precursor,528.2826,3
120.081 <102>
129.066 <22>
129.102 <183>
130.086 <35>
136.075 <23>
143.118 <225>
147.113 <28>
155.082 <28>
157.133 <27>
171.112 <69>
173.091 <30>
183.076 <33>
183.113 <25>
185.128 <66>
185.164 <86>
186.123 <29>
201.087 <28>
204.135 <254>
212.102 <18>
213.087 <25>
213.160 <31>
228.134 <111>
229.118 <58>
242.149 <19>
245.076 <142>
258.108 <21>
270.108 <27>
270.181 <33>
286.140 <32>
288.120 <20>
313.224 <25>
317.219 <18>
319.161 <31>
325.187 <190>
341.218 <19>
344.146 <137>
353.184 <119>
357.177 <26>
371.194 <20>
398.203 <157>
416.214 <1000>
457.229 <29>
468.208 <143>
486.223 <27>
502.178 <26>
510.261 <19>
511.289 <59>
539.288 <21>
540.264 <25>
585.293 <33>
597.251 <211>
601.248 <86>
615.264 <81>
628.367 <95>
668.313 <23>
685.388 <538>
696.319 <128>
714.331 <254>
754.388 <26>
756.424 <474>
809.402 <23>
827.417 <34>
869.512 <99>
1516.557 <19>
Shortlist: {"EAGIDEVIAGVLPDGK": 0.99}
Modified residues: none; Formula: C69H115N17O25; Matched intensity: 88%; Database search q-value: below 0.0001; Protein match: Copper-exporting P-type ATPase (copA, Q8XD24); Position in protein: 686-701; Taxon: Escherichia coli; Observed mass: 1581.826 Da
What each peak is: int. AG (129.066), y1-H2O (129.102), y1-NH3 (130.086), int. GI-CO (143.118), y1 (147.113), int. IA-CO (157.133), int. GI (171.112), a2 (173.091), b2-H2O (183.076), int. IA (185.128), int. VI-CO (185.164), y2-H2O (186.123), b2 (201.087), y2 (204.135), int. PD (213.087), int. VI (213.160), int. AGV (228.134), int. ID (229.118), int. AGI (242.149), int. DE (245.076), b3 (258.108), int. PDG (270.108), int. GVL (270.181), int. GID (286.140), y3 (319.161), int. VIAG (341.218), int. DEV (344.146), b4-H2O (353.184), int. AGID (357.177), b4 (371.194), y4-H2O (398.203), y4 (416.214), int. IDEV (457.229), b5-H2O (468.208), b5 (486.223), y5-H2O (511.289), b6-H2O (597.251), b6 (615.264), y6 (628.367), y7 (685.388), b7-H2O (696.319), b7 (714.331), y8 (756.424), b8-H2O (809.402), b8 (827.417), y9 (869.512)

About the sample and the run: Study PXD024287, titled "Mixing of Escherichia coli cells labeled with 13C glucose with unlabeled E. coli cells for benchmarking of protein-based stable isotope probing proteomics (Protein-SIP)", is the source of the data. Sample from Escherichia coli. Conditions of this sample: strain: K-12; material: cell pellet; medium: M9 minimal medium with glucose. Proteins were subjected to digestion with trypsin. Setup: Q Exactive Plus, HCD.